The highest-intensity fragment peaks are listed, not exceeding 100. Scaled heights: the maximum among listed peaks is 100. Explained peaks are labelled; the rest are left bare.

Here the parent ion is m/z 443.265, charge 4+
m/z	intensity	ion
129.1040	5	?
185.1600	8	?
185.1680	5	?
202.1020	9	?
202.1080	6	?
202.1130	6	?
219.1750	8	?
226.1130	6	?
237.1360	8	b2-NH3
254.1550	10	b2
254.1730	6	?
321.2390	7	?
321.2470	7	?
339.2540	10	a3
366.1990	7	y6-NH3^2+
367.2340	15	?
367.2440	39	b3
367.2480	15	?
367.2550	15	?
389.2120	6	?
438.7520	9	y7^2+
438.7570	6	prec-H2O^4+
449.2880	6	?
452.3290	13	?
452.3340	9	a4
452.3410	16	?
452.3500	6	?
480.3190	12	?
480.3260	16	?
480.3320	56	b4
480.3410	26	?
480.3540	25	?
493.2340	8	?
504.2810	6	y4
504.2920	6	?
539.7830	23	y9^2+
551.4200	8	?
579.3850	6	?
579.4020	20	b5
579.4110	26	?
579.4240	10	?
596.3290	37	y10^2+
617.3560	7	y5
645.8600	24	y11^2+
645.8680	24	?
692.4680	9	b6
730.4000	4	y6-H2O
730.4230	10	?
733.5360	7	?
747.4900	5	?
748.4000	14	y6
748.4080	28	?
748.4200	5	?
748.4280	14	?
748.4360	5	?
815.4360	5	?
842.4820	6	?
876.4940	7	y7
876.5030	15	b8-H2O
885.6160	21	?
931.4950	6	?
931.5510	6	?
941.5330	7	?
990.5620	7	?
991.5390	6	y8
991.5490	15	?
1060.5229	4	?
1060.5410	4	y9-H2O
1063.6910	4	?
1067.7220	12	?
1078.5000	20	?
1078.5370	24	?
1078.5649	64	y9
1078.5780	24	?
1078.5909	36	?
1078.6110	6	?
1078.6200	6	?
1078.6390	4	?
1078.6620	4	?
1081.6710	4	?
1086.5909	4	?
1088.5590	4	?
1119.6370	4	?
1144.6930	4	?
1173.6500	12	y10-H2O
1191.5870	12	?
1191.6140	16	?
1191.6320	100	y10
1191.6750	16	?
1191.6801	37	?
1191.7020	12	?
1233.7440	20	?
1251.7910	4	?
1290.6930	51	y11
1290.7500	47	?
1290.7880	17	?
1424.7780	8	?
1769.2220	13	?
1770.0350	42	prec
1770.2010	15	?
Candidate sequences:
1) RPIIVISDKMLRSLE (0.99)
Modifications: none
Chemical formula: C78H140N22O22S
Source protein: Tumor necrosis factor alpha-induced protein 3 (TNFAIP3, P21580)
Species: Homo sapiens
Precursor neutral mass: 1769.031 Da
Residues the ladder does not order: R1-P2, R12-E15

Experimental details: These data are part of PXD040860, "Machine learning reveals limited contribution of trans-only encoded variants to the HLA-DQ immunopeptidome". The biological source of the sample is Homo sapiens. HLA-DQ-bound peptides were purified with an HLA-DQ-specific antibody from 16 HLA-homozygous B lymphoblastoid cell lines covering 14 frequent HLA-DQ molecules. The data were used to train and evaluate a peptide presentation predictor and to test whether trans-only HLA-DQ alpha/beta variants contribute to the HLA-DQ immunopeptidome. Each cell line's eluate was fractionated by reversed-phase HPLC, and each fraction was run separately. Sample conditions: run type: fraction series; strain: IHW09023; material: HLA-homozygous B lymphoblastoid cells; medium: RPMI with 15% fetal bovine serum and sodium pyruvate; extract: HLA-DQ-bound peptides (SPVL3 antibody affinity eluate); fraction: RP-HPLC fraction 24. A protease was not used on the sample before the peptides were measured. Measurements were performed with TripleTOF 5600 as the instrument.